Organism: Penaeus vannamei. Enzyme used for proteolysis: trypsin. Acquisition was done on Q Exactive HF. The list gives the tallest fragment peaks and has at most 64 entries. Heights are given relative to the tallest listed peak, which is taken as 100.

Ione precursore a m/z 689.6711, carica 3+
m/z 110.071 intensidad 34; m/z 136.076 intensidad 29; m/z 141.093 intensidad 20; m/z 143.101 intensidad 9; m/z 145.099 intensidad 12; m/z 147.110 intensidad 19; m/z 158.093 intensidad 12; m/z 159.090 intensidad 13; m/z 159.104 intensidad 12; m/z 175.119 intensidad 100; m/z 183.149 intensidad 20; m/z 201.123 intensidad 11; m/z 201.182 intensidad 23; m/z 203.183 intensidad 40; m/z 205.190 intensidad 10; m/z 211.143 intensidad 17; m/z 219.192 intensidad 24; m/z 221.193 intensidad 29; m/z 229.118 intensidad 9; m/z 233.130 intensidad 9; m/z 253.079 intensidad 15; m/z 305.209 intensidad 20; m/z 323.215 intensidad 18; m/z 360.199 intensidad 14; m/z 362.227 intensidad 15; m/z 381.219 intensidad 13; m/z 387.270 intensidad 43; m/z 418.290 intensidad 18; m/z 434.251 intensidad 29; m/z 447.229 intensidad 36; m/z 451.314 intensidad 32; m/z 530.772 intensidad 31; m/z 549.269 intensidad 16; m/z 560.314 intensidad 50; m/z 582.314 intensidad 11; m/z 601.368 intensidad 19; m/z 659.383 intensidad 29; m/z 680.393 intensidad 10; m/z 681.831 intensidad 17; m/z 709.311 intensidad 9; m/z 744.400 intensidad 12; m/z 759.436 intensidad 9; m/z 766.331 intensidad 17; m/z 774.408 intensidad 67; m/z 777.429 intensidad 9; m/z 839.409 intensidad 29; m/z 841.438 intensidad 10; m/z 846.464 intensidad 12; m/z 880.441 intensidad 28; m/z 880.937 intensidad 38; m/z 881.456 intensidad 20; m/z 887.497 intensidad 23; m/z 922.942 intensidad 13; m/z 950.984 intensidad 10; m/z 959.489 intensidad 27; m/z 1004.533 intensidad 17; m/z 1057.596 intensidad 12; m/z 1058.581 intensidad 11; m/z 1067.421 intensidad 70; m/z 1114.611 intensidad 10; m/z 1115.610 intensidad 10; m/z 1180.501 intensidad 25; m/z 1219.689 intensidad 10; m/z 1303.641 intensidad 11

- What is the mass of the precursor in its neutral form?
  With 1.00728 as the proton mass, (m/z − 1.00728) × 3 = 2065.991 Da.

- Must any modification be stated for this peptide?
  Yes. Modification(s): an iTRAQ 8-plex tag on the N-terminus and carbamidomethylation on C3.

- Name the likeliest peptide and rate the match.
  [+304.2054]-EDC[+57.0215]GADDLIDVISANR (firm)

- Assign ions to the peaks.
  y1 175.119
y3 360.199
y4 447.229
y5 560.314
y6 659.383
y7 774.408
y8 887.497
y10 1115.610
b1 434.251
b3 709.311
b4 766.331
b7 1067.421
b8 1180.501
y1-NH3 158.093

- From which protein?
  Developmentally-regulated GTP-binding protein 2 (C7M84_013711, A0A3R7MRS3), residues 221 to 236.

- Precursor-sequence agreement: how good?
  The calculated m/z is 689.6704, so the error is +1.0 ppm.